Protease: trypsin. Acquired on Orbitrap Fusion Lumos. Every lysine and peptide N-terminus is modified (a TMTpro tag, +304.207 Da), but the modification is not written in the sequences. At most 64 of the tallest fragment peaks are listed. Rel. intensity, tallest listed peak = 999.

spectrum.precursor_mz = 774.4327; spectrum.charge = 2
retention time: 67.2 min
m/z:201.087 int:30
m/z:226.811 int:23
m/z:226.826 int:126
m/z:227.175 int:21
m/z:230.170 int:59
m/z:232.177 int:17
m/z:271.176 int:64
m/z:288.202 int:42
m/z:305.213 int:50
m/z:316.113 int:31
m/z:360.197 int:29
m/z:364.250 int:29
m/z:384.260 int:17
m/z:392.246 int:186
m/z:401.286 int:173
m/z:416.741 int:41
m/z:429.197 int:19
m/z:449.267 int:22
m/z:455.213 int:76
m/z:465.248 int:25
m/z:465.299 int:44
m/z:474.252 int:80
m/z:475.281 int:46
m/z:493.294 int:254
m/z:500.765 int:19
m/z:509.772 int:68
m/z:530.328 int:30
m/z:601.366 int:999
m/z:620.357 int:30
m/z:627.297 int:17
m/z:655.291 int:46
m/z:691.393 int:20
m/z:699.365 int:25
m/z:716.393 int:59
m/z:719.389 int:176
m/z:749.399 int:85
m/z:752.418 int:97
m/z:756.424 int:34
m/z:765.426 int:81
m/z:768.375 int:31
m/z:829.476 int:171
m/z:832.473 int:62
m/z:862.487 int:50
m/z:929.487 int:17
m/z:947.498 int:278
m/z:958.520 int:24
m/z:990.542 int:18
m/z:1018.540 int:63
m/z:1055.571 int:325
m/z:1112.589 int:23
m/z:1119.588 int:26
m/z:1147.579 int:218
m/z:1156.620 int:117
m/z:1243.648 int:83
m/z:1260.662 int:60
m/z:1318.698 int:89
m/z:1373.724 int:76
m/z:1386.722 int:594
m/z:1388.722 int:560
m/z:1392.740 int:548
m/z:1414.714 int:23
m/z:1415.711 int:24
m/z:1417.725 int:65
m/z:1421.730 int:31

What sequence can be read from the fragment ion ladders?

The precursor at m/z 774.4327 with charge 2+ has a neutral mass of 1546.851 Da.

We read the y series from the C-terminus, starting from water plus a proton (19.018):
y2 288.202: +269.184 = tentatively L/I + R, order unknown
y3 401.286: +113.084 = L/I
y4 530.328: +129.042 = E
y5 601.366: +71.038 = A
y6 716.393: +115.027 = D
y7 829.476: +113.083 = L/I
y8 958.520: +129.044 = E
y9 1055.571: +97.051 = P
y10 1156.620: +101.049 = T
The last y ion falls 391.24 short of MH+, which corresponds to S with the terminal +304.21

b series, read from the N-terminus, beginning at a proton (1.007):
b1 392.246: +391.239 = S with the terminal +304.21
b2 493.294: +101.048 = T
b4 719.389: +226.095 = tentatively E + P, order unknown
b5 832.473: +113.084 = L/I
b6 947.498: +115.025 = D
b7 1018.540: +71.042 = A
b8 1147.579: +129.039 = E
b9 1260.662: +113.083 = L/I
Subtracting water and the last b ion from MH+: 269.19 = tentatively L/I + R, order unknown

The steps fix STPELDAEL[269.184], where a mass stands for residues that they leave open. Leu and Ile weigh the same, so both are written L.

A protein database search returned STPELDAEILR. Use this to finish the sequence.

269.184: LR, 269.185 by calculation
Calculated mass 1546.853 Da; observed 1546.851 Da.

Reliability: near certain, 99%
Peak annotations:
  288.202 y2
  401.286 y3
  530.328 y4
  601.366 y5
  716.393 y6
  829.476 y7
  958.520 y8
  1055.571 y9
  1156.620 y10
  392.246 b1
  493.294 b2
  719.389 b4
  832.473 b5
  947.498 b6
  1018.540 b7
  1147.579 b8
  1260.662 b9
  271.176 y2-17
  384.260 y3-17
  699.365 y6-17
  475.281 b2-18
  929.487 b6-18
  364.250 a1
  465.299 a2
  691.393 a4
  990.542 a7
  1119.588 a8
  765.426 p-18^2
  201.087 int. AE
  227.175 int. IL
  316.113 int. DAE
  429.197 int. ELDA
  455.213 int. PELD
  655.291 int. PELDAE
  305.213 cleaved tag